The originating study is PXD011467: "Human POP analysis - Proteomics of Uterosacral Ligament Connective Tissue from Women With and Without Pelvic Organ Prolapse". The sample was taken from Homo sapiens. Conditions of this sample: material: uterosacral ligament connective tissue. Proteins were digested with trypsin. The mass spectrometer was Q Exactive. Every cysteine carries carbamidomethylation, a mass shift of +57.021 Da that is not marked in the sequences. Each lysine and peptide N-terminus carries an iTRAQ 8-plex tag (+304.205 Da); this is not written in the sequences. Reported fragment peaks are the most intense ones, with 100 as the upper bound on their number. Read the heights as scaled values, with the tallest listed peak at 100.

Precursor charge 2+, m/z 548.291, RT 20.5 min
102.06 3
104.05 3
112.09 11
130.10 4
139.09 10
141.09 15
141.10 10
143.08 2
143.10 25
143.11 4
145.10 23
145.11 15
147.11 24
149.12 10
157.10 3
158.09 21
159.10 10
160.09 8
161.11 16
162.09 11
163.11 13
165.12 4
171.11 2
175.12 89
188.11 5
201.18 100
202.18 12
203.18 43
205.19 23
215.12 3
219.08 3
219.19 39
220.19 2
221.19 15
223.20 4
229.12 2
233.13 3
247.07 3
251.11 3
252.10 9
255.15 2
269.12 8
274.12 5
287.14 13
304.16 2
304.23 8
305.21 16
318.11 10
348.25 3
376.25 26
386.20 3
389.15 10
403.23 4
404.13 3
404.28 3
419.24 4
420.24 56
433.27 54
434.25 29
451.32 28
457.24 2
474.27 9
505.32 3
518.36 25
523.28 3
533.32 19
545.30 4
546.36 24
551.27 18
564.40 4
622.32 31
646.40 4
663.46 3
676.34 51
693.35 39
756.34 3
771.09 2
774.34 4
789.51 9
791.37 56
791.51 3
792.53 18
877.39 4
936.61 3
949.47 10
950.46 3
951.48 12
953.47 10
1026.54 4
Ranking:
1. DAMADIR (0.50)
2. DMAADIR (0.05)
These differ by one swap of neighbours.
Observed mass: 1094.567 Da
Peak labels for the leading candidate: 175.12 [y(1) +R], 403.23 [y(3) +DI], 474.27 [y(4) +A], 676.34 [y(6) +AM], 420.24 [b(1) +D], 622.32 [b(3) +AM], 693.35 [b(4) +A], 158.09 [y(1)-NH3], 386.20 [y(3)-NH3], 457.24 [y(4)-NH3], 274.12 [internal AMA], 318.11 [internal MAD], 389.15 [internal AMAD], 104.05 [imm(M)], 112.09 [imm(R-NH3)], 305.21 [tag ion]